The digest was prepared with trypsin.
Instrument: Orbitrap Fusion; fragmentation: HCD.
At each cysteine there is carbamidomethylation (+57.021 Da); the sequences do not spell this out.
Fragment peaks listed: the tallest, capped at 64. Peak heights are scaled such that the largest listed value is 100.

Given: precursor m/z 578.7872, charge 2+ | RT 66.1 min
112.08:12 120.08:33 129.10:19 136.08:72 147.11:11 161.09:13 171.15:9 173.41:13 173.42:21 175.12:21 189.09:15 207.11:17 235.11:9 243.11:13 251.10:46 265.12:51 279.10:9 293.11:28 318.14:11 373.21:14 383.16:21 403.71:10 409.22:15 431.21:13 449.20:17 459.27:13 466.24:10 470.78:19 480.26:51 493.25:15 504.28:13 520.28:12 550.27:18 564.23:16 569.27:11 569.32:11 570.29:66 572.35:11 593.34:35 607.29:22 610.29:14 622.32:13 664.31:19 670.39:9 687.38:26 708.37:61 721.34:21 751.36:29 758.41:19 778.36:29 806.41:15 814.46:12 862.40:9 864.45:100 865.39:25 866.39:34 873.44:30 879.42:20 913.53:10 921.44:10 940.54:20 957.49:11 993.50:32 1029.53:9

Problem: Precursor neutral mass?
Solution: First m/z − 1.00728, then × 2: 1155.560 Da.

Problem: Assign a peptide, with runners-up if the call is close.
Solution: YEK[Formyl]DIAAYR (90%)

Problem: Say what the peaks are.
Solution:
| m/z | ion |
|---|---|
| 175.12 | y1 |
| 409.22 | y3 |
| 480.26 | y4 |
| 593.34 | y5 |
| 708.37 | y6 |
| 864.45 | y7 |
| 993.50 | y8 |
| 293.11 | b2 |
| 449.20 | b3 |
| 564.23 | b4 |
| 265.12 | a2 |
| 136.08 | Y immonium |

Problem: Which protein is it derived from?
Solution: High mobility group protein B1 (HMGB1, P09429), residues 155 to 163 (shared; other genes: 1).